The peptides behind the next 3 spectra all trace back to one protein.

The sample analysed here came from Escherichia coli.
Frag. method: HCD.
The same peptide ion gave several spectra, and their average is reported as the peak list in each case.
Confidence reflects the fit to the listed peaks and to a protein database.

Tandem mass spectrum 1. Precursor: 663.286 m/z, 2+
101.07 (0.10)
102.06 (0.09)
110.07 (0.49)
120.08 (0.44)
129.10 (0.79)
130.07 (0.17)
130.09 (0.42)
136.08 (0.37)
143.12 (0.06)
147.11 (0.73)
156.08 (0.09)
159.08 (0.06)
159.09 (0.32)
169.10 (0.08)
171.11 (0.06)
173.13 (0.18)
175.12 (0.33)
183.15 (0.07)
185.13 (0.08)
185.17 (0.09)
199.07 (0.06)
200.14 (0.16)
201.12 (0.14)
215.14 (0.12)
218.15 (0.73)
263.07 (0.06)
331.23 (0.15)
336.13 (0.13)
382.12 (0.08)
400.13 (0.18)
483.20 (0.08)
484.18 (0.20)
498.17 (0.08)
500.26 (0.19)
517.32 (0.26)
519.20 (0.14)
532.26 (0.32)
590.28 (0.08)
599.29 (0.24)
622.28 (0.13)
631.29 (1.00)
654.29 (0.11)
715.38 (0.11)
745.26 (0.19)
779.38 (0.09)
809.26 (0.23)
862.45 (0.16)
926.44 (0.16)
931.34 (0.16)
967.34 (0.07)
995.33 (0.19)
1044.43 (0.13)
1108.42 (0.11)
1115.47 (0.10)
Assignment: M[+15.9949]DHFM[+15.9949]DWLAK, 0.99
Explained peaks: 147.11 y1 | 218.15 y2 | 331.23 y3 | 517.32 y4 | 779.38 y6 | 926.44 y7 | 532.26 y8++ | 263.07 b2 | 400.13 b3 | 809.26 b6 | 995.33 b7 | 498.17 b7++ | 1108.42 b8 | 129.10 y1-H2O | 130.09 y1-NH3 | 200.14 y2-H2O | 201.12 y2-NH3 | 715.38 y6-CH4SO | 862.45 y7-CH4SO | 500.26 y8-CH4SO++ | 199.07 b2-CH4SO | 336.13 b3-CH4SO | 382.12 b3-H2O | 483.20 b4-CH4SO | 745.26 b6-CH4SO | 931.34 b7-CH4SO | 1044.43 b8-CH4SO | 1115.47 b9-CH4SO | 967.34 a7 | 631.29 precursor-CH4SO++ | 185.13 int(LA) | 110.07 Imm-H | 120.08 Imm-F | 159.09 Imm-W

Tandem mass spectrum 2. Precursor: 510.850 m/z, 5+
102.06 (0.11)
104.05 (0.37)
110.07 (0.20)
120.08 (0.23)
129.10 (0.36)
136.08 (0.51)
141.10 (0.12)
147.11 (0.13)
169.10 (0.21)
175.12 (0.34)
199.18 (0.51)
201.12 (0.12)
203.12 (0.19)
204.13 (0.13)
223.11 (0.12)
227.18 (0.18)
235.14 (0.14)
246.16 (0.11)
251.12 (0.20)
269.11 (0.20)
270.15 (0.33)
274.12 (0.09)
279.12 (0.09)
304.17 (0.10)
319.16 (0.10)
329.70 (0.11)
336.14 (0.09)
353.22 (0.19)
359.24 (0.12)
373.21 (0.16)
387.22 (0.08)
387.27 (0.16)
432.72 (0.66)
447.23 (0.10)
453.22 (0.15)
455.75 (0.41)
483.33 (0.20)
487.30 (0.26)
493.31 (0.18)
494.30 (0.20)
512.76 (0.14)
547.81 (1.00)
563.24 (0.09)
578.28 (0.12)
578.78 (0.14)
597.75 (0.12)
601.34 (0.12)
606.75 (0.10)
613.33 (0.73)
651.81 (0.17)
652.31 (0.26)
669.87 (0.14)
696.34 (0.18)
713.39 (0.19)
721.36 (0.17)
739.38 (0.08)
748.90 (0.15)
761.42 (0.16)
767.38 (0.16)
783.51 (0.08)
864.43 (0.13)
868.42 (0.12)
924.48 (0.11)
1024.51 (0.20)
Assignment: MHDKYSYEASLMALHDRDVIR, 0.99
Explained peaks: 175.12 y1 | 387.27 y3 | 329.70 y5++ | 387.22 y6++ | 455.75 y7++ | 304.17 y7+++ | 547.81 y9++ | 613.33 y10++ | 669.87 y11++ | 713.39 y12++ | 748.90 y13++ | 269.11 b2 | 563.24 b9++ | 606.75 b10++ | 447.23 y7-NH3++ | 597.75 b10-H2O++ | 102.06 Imm-E | 104.05 Imm-M | 110.07 Imm-H | 136.08 Imm-Y

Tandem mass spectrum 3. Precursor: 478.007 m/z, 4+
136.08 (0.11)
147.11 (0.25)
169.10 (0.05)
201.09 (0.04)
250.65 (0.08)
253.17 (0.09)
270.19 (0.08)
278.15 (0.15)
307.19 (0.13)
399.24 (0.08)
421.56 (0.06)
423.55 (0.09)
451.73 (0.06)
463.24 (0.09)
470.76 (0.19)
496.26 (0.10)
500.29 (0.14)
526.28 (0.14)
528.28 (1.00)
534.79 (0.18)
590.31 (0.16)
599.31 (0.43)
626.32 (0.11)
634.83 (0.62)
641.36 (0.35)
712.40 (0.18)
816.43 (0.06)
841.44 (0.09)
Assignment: LREEIAEQHRALGQMK, 0.99
Explained peaks: 147.11 y1 | 278.15 y2 | 463.24 y4 | 470.76 y8++ | 534.79 y9++ | 599.31 y10++ | 634.83 y11++ | 423.55 y11+++ | 270.19 b2 | 399.24 b3 | 528.28 b4 | 641.36 b5 | 712.40 b6 | 841.44 b7 | 421.56 b10+++ | 816.43 b14++ | 526.28 y9-NH3++ | 590.31 y10-H2O++ | 626.32 y11-NH3++ | 253.17 b2-NH3 | 500.29 a4 | 201.09 int(AE)

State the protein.
Formate acetyltransferase 1 (pflB, P09373).

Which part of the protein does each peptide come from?
LREEIAEQHRALGQMK (220-235), MDHFMDWLAK (480-489), MHDKYSYEASLMALHDRDVIR (501-521).

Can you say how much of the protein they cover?
That is 47 of 760 residues, so 6%.